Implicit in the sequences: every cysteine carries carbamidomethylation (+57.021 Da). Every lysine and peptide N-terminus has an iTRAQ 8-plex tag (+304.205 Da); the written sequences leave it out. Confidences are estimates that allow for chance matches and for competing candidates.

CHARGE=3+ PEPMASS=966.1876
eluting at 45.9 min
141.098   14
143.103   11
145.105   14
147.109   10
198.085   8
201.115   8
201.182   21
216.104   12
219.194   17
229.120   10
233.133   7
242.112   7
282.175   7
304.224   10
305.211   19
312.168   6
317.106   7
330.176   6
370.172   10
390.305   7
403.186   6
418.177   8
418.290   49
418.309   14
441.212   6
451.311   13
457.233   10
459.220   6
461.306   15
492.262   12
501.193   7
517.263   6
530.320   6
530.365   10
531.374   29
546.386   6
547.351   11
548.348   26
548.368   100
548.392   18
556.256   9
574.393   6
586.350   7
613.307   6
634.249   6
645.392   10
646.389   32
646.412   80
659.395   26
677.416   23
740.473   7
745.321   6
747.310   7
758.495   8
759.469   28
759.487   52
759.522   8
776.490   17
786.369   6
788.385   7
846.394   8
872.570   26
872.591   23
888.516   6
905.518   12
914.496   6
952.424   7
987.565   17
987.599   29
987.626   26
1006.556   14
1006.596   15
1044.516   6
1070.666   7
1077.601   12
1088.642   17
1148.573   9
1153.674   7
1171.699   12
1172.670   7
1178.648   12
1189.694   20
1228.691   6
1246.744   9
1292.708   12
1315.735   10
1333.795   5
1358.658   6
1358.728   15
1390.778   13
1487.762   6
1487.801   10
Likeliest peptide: IIDIIDTTGSGDVNTATEVEPK, probability 0.99
Modifications: only the fixed ones
Theoretical neutral mass: 2895.5538 Da
Bonds covered: 19 of 21
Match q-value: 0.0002
What each peak is:
305.211 cleaved tag
317.106 int GSGD
390.305 a1
418.290 b1
451.311 y1
531.374 b2
548.368 y2
646.412 b3
659.395 y3-H2O
677.416 y3
759.469 y4-NH3
759.487 b4
776.490 y4
872.570 b5
905.518 y5
987.599 b6
1006.556 y6
1077.601 y7
1088.642 b7
1171.699 b8-H2O
1178.648 y8
1189.694 b8
1228.691 b9-H2O
1246.744 b9
1292.708 y9
1315.735 b10-H2O
1390.778 b11
1487.801 b12-H2O

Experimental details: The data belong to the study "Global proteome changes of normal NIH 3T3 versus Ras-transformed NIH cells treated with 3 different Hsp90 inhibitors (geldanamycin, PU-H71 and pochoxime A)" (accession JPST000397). Organism(s): Mus musculus. Sample details: material: cultured fibroblast cells; time: 24 h treatment; medium: DMEM with 10% fetal bovine serum; mixed in run: normal NIH-3T3 and Ras-transformed NIH-3T3 cells treated with vehicle (DMSO), geldanamycin, PU-H71 or pochoxime A. The peptides result from digestion with trypsin. Instrument = TripleTOF 5600.